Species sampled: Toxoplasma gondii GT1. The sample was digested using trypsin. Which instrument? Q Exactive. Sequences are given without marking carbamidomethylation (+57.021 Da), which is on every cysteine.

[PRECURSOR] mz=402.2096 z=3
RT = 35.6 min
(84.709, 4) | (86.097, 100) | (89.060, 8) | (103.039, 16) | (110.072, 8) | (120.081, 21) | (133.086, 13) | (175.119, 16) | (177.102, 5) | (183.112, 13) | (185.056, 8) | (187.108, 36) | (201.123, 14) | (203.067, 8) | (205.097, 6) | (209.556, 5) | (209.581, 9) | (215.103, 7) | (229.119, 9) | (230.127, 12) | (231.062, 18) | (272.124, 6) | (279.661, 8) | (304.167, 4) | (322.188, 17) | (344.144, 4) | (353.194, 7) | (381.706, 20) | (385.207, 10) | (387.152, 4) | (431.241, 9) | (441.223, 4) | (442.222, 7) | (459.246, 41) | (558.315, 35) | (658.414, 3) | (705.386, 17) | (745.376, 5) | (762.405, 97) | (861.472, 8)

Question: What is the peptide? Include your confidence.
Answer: LDDVGFVHFR, 99%

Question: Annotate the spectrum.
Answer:
mz,ion
86.097,Imm-L/I
110.072,Imm-H
120.081,Imm-F
175.119,y1
177.102,internal GF-CO
187.108,internal DV-CO
201.123,a2
203.067,internal DD-CO
205.097,internal GF
215.103,internal DV
229.119,b2
230.127,y3 2+
231.062,internal DD
272.124,internal DVG
279.661,y4 2+
304.167,internal VGF
322.188,y2
344.144,b3
353.194,y5 2+
381.706,y6 2+
387.152,internal DDVG
431.241,y7 2+
441.223,internal GFVH
442.222,b8 2+
459.246,y3
558.315,y4
705.386,y5
745.376,y6-NH3
762.405,y6
861.472,y7

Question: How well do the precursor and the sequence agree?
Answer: The m/z should be 402.2085 in theory, so the error is +2.7 ppm.